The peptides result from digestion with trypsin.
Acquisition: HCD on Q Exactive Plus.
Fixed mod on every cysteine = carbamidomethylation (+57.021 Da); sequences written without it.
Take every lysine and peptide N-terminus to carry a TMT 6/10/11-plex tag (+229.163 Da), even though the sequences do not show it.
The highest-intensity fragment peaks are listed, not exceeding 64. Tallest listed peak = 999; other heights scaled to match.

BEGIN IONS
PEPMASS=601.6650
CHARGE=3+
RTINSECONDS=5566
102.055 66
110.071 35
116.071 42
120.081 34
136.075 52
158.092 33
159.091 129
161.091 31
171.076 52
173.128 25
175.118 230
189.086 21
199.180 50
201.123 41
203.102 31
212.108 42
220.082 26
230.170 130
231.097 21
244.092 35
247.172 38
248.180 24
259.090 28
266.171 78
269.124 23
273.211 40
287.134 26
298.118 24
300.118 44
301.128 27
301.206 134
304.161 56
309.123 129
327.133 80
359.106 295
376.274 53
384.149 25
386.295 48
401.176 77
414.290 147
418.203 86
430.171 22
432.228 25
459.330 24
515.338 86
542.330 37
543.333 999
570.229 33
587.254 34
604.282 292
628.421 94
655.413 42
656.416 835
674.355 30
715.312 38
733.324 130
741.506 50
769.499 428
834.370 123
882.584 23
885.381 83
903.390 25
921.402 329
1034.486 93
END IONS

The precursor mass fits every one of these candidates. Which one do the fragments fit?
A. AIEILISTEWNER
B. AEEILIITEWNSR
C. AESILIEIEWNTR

Select A (AIEILISTEWNER). Number of matched b and y ions: 14 for A, 2 for B and 2 for C.

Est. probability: 99%
Fragment annotation: E immonium = 102.055, y1-NH3 = 158.092, W immonium = 159.091, int ST-CO = 161.091, int ST-H2O = 171.076, int IS-CO = 173.128, y1 = 175.118, int ST = 189.086, int IS = 201.123, int TE-CO = 203.102, intact tag = 230.170, int TE = 231.097, int NE = 244.092, a1 = 273.211, y2-NH3 = 287.134, int WN = 301.128, b1 = 301.206, y2 = 304.161, a2 = 386.295, y3-NH3 = 401.176, b2 = 414.290, y3 = 418.203, int EWN = 430.171, a3 = 515.338, b3 = 543.333, y4-NH3 = 587.254, y4 = 604.282, a4 = 628.421, b4 = 656.416, y5-H2O = 715.312, y5 = 733.324, a5 = 741.506, b5 = 769.499, y6 = 834.370, b6 = 882.584, y7-H2O = 903.390, y7 = 921.402, y8 = 1034.486